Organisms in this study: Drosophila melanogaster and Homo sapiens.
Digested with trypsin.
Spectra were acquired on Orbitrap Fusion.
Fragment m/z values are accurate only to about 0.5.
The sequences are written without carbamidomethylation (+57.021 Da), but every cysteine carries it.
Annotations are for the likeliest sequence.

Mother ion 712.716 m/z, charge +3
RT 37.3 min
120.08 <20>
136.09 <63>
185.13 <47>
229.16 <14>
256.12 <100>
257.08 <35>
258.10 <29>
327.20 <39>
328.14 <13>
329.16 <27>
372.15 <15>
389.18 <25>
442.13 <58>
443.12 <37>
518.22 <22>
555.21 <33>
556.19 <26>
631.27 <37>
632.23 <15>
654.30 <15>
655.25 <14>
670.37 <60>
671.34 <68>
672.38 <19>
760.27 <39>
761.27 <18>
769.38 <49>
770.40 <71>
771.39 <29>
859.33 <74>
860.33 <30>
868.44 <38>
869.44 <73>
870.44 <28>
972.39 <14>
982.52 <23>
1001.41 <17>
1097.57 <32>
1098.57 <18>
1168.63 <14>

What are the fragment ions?
389.18 is y3 +NQK, 518.22 is y4 +E, 631.27 is y5 +L, 760.27 is y6 +E, 859.33 is y7 +V, 972.39 is y8 +I, 256.12 is b3 +AAI, 1001.41 is b9, 372.15 is y3-NH3, 120.08 is imm(F), 136.09 is imm(Y), 761.27 is y6 iso1, 860.33 is y7 iso1

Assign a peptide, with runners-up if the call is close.
AAILQQTFQYIVELENQK - 99%

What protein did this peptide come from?
Activator protein 4 (crp, Q9V406, Drosophila melanogaster), residues 134 to 151.

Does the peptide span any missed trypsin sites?
None were missed.